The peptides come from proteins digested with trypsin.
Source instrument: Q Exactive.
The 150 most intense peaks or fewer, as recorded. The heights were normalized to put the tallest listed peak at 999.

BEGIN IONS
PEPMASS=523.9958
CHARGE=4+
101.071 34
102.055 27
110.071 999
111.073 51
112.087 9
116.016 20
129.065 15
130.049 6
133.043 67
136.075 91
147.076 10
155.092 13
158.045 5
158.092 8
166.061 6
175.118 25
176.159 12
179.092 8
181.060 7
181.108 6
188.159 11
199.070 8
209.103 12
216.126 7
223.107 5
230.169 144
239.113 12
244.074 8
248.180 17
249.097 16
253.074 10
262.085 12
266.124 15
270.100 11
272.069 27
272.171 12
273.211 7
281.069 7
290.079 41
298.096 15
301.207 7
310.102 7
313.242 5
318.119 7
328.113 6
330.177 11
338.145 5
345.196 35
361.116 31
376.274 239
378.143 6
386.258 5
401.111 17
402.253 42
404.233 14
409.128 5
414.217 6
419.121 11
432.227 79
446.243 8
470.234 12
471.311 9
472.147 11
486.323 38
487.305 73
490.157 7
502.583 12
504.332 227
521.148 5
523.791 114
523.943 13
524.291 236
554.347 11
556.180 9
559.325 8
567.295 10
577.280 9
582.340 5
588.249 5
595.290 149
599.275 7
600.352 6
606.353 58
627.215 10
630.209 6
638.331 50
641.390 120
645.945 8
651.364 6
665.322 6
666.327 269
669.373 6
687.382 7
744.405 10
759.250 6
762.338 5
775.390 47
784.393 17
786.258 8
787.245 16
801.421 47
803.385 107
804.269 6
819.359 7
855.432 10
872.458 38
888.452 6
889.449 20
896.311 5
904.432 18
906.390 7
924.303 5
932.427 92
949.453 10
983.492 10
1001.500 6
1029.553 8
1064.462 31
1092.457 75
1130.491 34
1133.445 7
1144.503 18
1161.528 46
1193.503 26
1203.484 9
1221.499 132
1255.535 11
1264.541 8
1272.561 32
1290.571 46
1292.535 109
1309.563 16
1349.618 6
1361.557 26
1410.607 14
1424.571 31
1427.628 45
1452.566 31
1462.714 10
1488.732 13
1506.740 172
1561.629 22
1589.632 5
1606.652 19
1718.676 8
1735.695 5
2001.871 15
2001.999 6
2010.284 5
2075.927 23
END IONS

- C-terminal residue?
  Lysine (K)

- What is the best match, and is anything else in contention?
  (tmt)-DSYAHEC(cam)EAC(cam)HQK(tmt)
Certainty: 99%

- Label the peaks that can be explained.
  101.071 Q immonium; 102.055 E immonium; 110.071 H immonium; 111.073 H immonium 13C; 133.043 C(cam) immonium; 136.075 Y immonium; 181.108 int. AH-CO; 209.103 int. AH; 230.169 cleaved tag; 262.085 int. EC(cam)-CO; 266.124 int. HQ; 270.100 int. C(cam)H-CO; 272.069 int. EC(cam)-H2O; 290.079 int. EC(cam); 298.096 int. C(cam)H; 338.145 int. AHE; 345.196 b1; 361.116 int. C(cam)EA; 376.274 y1; 401.111 int. EC(cam)E-H2O; 404.233 a2; 414.217 b2-H2O; 419.121 int. EC(cam)E; 432.227 b2; 486.323 y2-H2O; 487.305 y2-NH3; 490.157 int. EC(cam)EA; 504.332 y2; 521.148 int. C(cam)EAC(cam); 556.180 int. HEC(cam)E; 567.295 a3; 577.280 b3-H2O; 595.290 b3; 638.331 a4; 641.390 y3; 666.327 b4; 775.390 a5; 784.393 y4-NH3; 801.421 y4; 803.385 b5; 855.432 y5-NH3; 872.458 y5; 904.432 a6; 932.427 b6; 983.492 y6-H2O; 1001.500 y6; 1064.462 a7; 1092.457 b7; 1144.503 y7-NH3; 1161.528 y7; 1193.503 a8; 1203.484 b8-H2O; 1221.499 b8; 1264.541 a9; 1272.561 y8-H2O; 1290.571 y8; 1292.535 b9; 1410.607 y9-NH3; 1424.571 a10; 1427.628 y9; 1452.566 b10; 1561.629 a11; 1589.632 b11

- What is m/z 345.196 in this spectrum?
  What appears at m/z 345.196 is b1, namely the first residue (D), charge 1+.